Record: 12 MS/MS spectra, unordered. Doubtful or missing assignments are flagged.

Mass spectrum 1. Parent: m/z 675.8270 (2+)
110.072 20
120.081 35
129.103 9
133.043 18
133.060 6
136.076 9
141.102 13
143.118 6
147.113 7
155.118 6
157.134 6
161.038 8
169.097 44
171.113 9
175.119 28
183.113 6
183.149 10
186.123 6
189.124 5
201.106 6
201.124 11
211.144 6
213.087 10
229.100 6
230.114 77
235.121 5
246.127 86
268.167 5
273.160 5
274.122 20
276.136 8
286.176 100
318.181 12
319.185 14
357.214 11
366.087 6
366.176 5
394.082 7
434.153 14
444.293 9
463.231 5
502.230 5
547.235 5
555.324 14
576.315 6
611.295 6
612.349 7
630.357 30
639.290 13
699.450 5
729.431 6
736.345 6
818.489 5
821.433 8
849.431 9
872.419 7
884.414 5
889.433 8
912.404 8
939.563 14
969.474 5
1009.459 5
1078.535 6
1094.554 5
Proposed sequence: no peptide assigned

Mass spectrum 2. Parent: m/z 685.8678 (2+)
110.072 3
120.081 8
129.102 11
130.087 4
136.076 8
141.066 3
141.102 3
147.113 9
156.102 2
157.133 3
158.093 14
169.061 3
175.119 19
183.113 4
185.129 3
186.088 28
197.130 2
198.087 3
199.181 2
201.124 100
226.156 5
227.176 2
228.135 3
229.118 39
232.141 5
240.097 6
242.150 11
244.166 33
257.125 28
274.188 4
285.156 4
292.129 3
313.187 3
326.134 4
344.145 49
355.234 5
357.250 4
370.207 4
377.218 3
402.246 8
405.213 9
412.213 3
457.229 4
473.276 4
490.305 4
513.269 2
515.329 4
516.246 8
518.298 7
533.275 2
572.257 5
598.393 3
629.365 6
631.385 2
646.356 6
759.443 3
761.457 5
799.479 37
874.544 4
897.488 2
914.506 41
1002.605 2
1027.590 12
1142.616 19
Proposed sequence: DIDLDIGNIQVR 99%
Explained peaks: 158.093 is y1-NH3, 175.119 is y1, 201.124 is a2, 228.135 is int. NI, 229.118 is b2, 242.150 is int. IQ, 274.188 is y2, 285.156 is int. IGN, 326.134 is b3-H2O, 344.145 is b3, 402.246 is y3, 457.229 is b4, 515.329 is y4, 572.257 is b5, 799.479 is y7, 914.506 is y8, 1027.590 is y9, 1142.616 is y10

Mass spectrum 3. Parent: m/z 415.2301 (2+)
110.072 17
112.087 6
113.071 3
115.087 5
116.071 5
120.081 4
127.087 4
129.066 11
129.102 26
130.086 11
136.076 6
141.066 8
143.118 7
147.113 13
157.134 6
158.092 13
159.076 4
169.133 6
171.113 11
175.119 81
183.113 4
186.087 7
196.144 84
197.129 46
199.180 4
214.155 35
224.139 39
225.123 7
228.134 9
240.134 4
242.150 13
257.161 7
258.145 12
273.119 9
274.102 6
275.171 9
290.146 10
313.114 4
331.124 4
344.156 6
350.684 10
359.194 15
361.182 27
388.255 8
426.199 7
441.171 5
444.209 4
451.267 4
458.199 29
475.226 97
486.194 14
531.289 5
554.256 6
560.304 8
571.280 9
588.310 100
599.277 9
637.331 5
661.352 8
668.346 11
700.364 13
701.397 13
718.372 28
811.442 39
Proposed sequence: QLINADR 99%
Explained peaks: 112.087 is Imm-R-NH3, 158.092 is y1-NH3, 175.119 is y1, 186.087 is int. NA, 214.155 is a2, 224.139 is b2-H2O, 225.123 is b2-NH3, 228.134 is int. IN, 242.150 is b2, 273.119 is y2-NH3, 290.146 is y2, 344.156 is y3-NH3, 361.182 is y3, 451.267 is b4-H2O, 458.199 is y4-NH3, 475.226 is y4, 571.280 is y5-NH3, 588.310 is y5, 637.331 is b6-H2O, 701.397 is y6

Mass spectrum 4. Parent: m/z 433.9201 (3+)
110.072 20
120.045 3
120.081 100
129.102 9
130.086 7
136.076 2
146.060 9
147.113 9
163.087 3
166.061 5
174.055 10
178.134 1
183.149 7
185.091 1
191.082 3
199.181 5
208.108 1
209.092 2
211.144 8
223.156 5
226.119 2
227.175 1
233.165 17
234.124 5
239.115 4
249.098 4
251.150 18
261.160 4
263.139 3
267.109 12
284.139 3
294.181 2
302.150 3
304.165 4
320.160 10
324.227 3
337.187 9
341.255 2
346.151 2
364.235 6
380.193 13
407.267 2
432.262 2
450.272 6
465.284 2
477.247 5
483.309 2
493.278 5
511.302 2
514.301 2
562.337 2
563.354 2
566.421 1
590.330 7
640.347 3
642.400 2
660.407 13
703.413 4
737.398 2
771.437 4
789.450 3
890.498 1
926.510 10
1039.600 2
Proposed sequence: none found

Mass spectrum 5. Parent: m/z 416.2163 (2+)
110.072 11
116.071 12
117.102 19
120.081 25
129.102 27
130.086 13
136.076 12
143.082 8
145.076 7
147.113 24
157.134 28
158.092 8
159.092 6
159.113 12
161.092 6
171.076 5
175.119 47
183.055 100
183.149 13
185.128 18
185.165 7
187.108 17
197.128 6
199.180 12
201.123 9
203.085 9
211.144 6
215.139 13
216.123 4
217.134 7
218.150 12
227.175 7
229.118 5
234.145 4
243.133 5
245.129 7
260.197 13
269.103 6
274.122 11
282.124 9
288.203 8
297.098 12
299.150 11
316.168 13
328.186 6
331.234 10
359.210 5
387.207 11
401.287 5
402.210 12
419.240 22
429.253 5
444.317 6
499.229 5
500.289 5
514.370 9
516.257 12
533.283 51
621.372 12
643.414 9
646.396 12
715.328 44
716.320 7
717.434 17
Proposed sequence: unassigned

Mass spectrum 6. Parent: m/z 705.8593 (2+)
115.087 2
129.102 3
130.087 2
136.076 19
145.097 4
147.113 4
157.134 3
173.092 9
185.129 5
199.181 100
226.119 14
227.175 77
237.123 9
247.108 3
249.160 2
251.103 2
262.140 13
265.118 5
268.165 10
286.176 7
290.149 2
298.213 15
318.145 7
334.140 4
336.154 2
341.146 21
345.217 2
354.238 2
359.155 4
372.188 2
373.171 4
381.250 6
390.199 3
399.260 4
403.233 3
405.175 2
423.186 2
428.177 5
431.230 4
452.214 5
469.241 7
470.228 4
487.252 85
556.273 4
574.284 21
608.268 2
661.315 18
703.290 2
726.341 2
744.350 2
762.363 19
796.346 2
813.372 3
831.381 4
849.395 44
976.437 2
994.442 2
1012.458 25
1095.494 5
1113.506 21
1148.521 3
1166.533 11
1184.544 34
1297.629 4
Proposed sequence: unassigned

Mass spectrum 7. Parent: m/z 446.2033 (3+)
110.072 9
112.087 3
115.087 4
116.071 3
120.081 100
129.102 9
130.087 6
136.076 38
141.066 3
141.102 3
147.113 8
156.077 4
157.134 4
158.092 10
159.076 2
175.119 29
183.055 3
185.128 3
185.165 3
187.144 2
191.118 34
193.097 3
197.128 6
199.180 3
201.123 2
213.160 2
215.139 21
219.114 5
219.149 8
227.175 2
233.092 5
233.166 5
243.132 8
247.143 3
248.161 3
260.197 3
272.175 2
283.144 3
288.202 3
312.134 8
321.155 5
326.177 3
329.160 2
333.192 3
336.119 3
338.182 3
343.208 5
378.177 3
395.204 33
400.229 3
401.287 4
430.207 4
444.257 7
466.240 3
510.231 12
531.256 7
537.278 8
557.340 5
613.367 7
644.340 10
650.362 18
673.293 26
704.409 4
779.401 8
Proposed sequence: unknown

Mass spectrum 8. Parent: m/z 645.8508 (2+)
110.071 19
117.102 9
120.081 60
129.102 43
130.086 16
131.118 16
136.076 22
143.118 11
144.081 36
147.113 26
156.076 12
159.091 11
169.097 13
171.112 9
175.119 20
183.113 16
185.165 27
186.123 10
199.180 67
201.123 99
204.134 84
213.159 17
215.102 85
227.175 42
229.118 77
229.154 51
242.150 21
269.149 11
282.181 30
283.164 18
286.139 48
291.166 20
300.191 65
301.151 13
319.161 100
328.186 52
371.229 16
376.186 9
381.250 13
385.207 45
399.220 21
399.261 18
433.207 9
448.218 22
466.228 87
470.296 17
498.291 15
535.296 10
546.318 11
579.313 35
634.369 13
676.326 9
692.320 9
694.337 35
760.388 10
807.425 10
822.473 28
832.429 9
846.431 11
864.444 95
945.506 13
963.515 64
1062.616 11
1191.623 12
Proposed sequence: DVLMRARTGSGK 75% / something else 25%
Explained peaks: 129.102 is y1-H2O, 130.086 is y1-NH3, 147.113 is y1, 186.123 is y2-H2O, 204.134 is y2, 215.102 is b2, 291.166 is y3, 300.191 is a3, 328.186 is b3, 945.506 is y9-H2O, 963.515 is y9

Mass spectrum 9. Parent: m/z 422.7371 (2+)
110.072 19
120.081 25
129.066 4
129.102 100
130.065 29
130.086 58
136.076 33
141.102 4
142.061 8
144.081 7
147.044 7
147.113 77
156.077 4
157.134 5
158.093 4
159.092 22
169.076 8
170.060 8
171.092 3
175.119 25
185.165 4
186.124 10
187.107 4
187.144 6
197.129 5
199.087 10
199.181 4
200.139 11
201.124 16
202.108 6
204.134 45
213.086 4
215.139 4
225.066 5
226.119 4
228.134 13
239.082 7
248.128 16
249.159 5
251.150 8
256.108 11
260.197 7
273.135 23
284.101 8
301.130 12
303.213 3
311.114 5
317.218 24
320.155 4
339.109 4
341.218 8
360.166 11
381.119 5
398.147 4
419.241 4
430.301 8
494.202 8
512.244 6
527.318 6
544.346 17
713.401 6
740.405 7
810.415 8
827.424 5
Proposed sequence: NWNLLGK 95%
Explained peaks: 129.102 is y1-H2O, 130.086 is y1-NH3, 147.113 is y1, 159.092 is Imm-W, 186.124 is y2-H2O, 187.107 is y2-NH3, 204.134 is y2, 273.135 is a2, 284.101 is b2-NH3, 301.130 is b2, 317.218 is y3, 341.218 is int. NLL, 398.147 is b3-NH3, 430.301 is y4, 527.318 is y5-NH3, 544.346 is y5, 713.401 is y6-NH3

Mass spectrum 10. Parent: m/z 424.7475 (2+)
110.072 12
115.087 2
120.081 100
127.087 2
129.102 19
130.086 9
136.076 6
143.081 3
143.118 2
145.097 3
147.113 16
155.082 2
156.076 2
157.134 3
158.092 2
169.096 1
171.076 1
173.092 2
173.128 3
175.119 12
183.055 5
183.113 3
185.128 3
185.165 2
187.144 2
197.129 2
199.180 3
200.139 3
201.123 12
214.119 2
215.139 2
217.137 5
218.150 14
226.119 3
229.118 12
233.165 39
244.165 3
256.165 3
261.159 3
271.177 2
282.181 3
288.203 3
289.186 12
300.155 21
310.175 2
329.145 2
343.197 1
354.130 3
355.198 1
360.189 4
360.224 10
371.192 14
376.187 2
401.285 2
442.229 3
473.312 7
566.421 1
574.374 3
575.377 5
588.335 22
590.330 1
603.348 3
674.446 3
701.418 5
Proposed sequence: FIDIAAAK 98%
Explained peaks: 115.087 is int. AA-CO, 120.081 is Imm-F, 129.102 is y1-H2O, 130.086 is y1-NH3, 143.081 is int. AA, 147.113 is y1, 157.134 is int. IA-CO, 185.128 is int. IA, 200.139 is y2-H2O, 201.123 is y2-NH3, 214.119 is int. AAA, 218.150 is y2, 229.118 is int. ID, 233.165 is a2, 256.165 is int. IAA, 261.159 is b2, 271.177 is y3-H2O, 289.186 is y3, 300.155 is int. DIA, 343.197 is y4-NH3, 360.224 is y4, 371.192 is int. DIAA, 376.187 is b3, 473.312 is y5, 588.335 is y6, 701.418 is y7

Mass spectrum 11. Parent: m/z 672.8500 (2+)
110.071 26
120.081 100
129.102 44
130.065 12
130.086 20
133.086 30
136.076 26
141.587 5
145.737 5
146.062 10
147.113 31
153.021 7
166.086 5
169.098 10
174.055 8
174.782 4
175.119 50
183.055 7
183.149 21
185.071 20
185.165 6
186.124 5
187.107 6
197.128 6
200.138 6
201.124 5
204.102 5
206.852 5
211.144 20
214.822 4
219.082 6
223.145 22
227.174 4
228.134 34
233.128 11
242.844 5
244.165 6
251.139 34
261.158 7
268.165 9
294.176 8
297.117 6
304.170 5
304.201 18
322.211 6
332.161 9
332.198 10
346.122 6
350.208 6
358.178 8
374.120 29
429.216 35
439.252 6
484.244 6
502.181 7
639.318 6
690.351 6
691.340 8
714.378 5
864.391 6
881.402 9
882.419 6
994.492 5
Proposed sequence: unidentified

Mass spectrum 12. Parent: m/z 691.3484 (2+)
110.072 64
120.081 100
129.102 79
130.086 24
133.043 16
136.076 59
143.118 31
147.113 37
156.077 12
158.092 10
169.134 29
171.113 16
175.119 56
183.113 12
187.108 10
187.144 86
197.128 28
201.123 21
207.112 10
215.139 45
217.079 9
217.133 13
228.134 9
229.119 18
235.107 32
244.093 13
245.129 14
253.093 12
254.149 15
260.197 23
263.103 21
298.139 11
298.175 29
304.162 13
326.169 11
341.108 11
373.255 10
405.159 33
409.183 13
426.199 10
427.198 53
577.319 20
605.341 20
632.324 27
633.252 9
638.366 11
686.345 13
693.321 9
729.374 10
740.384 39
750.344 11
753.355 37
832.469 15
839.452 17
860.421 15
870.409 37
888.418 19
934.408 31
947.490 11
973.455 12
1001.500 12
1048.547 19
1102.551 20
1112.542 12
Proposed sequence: unknown

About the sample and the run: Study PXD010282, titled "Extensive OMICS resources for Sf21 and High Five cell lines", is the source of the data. The study covers Spodoptera frugiperda and Trichoplusia ni. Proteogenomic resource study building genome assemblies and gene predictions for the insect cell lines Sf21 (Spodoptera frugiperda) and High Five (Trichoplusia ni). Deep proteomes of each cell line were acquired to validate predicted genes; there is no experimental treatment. Proteins were cut into peptides with trypsin. The peak lists were processed by MaxQuant, which moves fragments of known charge to their 1+ m/z.